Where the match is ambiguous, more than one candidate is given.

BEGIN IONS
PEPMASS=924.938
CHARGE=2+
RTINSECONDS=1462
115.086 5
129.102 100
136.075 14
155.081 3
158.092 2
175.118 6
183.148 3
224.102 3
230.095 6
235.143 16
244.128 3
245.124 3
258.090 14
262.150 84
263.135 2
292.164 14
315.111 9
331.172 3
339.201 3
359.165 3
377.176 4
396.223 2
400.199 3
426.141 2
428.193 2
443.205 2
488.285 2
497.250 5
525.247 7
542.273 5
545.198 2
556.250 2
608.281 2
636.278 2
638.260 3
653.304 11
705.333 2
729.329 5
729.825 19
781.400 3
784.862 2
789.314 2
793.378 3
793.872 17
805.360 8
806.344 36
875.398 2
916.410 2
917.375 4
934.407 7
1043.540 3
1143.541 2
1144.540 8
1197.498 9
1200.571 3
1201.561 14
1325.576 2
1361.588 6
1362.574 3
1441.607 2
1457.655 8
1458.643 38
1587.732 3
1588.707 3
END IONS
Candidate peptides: {"VYKPC[+57.0215]GPIQPATC[+57.0215]N[+0.9840]SR": "high"}
Chemical formula: C78H125N23O25S2; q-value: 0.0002; Organism: Homo sapiens
Peak labels:
y2	262.150
y13	1458.643
y7	806.344
y13++	729.825
y14++	793.872
a2	235.143
y11	1201.561
internal-YK	292.164
immonium Y	136.075
internal-PC[+57.0215]	258.090
internal-PC[+57.0215]GPIQ	653.304
internal-PC[+57.0215]G	315.111
y10	1144.540
y8	934.407
internal-PC[+57.0215]GPI	525.247
internal-PC[+57.0215]-CO	230.095
y1	175.118
y12	1361.588
y3	377.176
y8-NH3	917.375
b14	1587.732
b2-H2O	245.124
y5	638.260
b9	1043.540
internal-PIQ	339.201
y3-H2O	359.165
internal-GP	155.081
y14-H2O++	784.862
internal-PATC[+57.0215]N[+0.9840]	545.198
internal-KPC[+57.0215]G	443.205
b6	705.333
internal-GPIQ	396.223
y15++	875.398
b4	488.285
y13-NH3	1441.607
y1-NH3	158.092
b2	263.135
y7-NH3	789.314
internal-C[+57.0215]GPI	428.193

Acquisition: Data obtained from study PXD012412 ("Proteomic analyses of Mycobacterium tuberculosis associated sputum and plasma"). Organisms in this study: Mycobacterium tuberculosis and Homo sapiens. Sample details: extract: FASP tryptic digest. Digestion enzyme: trypsin. The instrument in this experiment was Q Exactive; ions were fragmented by HCD.